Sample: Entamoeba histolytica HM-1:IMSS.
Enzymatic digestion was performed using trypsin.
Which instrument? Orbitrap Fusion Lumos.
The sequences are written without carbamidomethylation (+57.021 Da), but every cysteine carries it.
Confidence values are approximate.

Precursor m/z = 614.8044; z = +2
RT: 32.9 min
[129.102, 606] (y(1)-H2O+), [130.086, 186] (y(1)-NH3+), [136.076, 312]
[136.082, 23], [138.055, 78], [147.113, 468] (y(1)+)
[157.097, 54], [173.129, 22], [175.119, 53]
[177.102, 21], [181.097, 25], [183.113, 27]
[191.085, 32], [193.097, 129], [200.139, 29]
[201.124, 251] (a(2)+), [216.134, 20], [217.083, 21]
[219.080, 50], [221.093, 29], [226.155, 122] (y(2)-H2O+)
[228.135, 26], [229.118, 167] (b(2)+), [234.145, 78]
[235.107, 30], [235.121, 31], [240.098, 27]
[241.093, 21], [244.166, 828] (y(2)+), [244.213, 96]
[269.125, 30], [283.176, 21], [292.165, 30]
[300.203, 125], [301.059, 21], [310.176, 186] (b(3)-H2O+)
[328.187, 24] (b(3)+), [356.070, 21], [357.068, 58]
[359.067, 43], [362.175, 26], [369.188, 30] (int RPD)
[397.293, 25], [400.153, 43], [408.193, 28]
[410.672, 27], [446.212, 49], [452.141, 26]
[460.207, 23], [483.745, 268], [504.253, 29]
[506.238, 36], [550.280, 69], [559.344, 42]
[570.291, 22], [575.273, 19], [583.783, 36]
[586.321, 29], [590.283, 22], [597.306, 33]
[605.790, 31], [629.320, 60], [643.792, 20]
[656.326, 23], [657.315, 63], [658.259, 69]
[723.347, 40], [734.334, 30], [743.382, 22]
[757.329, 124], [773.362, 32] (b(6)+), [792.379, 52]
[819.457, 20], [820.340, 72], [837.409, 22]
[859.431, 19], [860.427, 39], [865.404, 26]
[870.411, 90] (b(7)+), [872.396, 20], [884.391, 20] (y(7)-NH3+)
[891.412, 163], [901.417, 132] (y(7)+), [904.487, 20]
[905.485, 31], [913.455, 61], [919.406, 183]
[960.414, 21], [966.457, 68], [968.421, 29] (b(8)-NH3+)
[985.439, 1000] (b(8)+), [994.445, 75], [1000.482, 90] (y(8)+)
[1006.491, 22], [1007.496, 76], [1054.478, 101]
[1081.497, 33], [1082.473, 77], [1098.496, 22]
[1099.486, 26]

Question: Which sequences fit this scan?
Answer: DLVCERPDPK
ID confidence: 0.99
Other contenders: none
Probably mixed in: FDSRPCGVYK (2+, m/z 614.79): b(4)+ 506.238, y(6)+ 723.347, b(7)+ 820.340, b(8)+ 919.406, b(9)+ 1082.473